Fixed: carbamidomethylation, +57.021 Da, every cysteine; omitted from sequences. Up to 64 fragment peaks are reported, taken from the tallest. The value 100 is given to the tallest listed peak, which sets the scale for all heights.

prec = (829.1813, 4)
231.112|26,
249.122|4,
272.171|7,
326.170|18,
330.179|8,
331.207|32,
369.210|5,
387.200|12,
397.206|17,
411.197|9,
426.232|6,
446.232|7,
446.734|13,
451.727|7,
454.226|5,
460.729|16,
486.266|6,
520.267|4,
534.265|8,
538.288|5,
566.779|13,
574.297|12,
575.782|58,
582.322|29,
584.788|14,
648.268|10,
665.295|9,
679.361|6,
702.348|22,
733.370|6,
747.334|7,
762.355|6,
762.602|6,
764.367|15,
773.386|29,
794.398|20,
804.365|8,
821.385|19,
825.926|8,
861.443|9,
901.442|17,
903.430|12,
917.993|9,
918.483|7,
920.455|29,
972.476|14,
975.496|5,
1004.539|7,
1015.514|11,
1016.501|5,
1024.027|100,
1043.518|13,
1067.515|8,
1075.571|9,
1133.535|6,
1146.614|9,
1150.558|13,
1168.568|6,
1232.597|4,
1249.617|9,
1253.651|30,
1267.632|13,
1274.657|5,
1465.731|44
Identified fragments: {"331.207": "y3", "446.232": "y4", "574.297": "y5", "702.348": "y6", "773.386": "y7", "387.200": "y7++", "901.442": "y8", "972.476": "y9", "1043.518": "y10", "1253.651": "y12", "1465.731": "y14", "733.370": "y14++", "825.926": "y16++", "861.443": "y17++", "917.993": "y18++", "975.496": "y19++", "1024.027": "y20++", "665.295": "b6", "764.367": "b7", "821.385": "b8", "411.197": "b8++", "920.455": "b9", "460.729": "b9++", "1067.515": "b10", "534.265": "b10++", "1168.568": "b11", "584.788": "b11++", "1267.632": "b12", "1015.514": "y20-NH3++", "648.268": "b6-NH3", "747.334": "b7-NH3", "804.365": "b8-NH3", "903.430": "b9-NH3", "451.727": "b9-H2O++", "1150.558": "b11-H2O", "575.782": "b11-H2O++", "1249.617": "b12-H2O", "231.112": "int FT-H2O", "249.122": "int FT", "326.170": "int PDI", "397.206": "int PDIA", "454.226": "int PDIAG", "582.322": "int PDIAGK"}
Proposed peptide: QNGHEVVGVFTVPDIAGKPDPLAAQAQQDGVR
Chance of being right: 0.99
Mods: none
Chemical formula: C144H229N43O47
Error: +3.3 ppm
Explained intensity: 83%
Backbone bonds with an ion: 21 of 31
Protein match: 10-formyltetrahydrofolate dehydrogenase (TRIADDRAFT_37496, B3RUH8)

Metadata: organism=Trichoplax sp. H2. Recorded for this sample: material: whole animals. Digestion: trypsin. MS2 spectra: HCD, acquired on Q Exactive.